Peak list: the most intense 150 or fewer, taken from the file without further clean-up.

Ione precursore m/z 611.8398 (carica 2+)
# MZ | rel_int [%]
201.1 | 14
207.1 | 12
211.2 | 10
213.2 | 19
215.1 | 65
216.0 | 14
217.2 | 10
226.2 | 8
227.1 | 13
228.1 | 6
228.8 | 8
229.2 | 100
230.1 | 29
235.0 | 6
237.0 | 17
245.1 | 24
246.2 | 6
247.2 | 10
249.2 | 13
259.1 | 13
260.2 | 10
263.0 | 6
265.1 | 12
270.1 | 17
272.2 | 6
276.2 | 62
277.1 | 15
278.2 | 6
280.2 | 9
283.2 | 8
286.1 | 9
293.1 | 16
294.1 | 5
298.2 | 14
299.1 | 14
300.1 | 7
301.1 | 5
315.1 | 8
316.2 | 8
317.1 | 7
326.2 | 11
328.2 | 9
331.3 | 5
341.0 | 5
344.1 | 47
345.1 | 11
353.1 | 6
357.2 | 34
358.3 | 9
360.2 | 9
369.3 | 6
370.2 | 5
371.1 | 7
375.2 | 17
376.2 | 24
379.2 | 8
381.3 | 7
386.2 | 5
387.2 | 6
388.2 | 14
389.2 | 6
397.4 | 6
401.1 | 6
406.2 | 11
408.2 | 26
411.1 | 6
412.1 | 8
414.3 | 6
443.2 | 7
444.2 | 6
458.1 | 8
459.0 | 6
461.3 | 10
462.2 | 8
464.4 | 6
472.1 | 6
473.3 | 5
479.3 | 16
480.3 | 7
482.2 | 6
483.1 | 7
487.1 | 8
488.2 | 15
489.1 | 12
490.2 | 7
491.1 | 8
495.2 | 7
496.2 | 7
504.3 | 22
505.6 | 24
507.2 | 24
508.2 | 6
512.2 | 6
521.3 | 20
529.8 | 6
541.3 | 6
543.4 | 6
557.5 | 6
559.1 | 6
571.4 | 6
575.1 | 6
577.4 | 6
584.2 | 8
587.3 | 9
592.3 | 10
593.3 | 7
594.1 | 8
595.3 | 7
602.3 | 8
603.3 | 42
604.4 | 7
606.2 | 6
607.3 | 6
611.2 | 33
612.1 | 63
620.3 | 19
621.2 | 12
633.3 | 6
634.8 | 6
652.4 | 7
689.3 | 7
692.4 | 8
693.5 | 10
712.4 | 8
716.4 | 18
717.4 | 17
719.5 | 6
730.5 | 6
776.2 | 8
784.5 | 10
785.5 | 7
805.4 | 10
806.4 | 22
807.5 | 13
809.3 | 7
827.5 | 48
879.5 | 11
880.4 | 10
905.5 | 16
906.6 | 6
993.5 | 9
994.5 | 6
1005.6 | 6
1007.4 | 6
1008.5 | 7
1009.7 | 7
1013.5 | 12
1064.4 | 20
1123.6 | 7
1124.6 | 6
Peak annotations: 211.2 y2-H2O, 215.1 b2, 229.2 y2, 316.2 a3, 326.2 b3-H2O, 344.1 b3, 357.2 y3, 358.3 y3 13C, 479.3 a4, 504.3 y4, 507.2 b4, 508.2 b4 13C, 602.3 b5-H2O, 603.3 y5, 604.4 y5 13C, 620.3 b5, 716.4 y6, 879.5 y7, 1008.5 y8, 1123.6 y9, 1124.6 y9 13C
Call: VDEYIVFKPL
ID confidence: 0.99
Molecular formula: C60H91N11O16
Calculated monoisotopic mass: 1221.6645 Da
Mass error: +0.4 ppm
Matched intensity: 26%
Bonds covered: 8 of 9
Measured neutral mass: 1221.665 Da
Peptide ends: one end was not made by the enzyme
Residues whose order the peaks leave open: P9-L10

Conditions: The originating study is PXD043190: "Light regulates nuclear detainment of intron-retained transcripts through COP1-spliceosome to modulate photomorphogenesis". In terms of species, the sample is from Arabidopsis thaliana. Experimental condition: genotype: DCS6 overexpression (YFP tag); treatment: immunoprecipitation bait DCS6 (YFP tag). Enzyme used for proteolysis: trypsin. Note that the data were acquired on Orbitrap Fusion with HCD fragmentation. Fragment masses are of low resolution, good to about 0.5 m/z.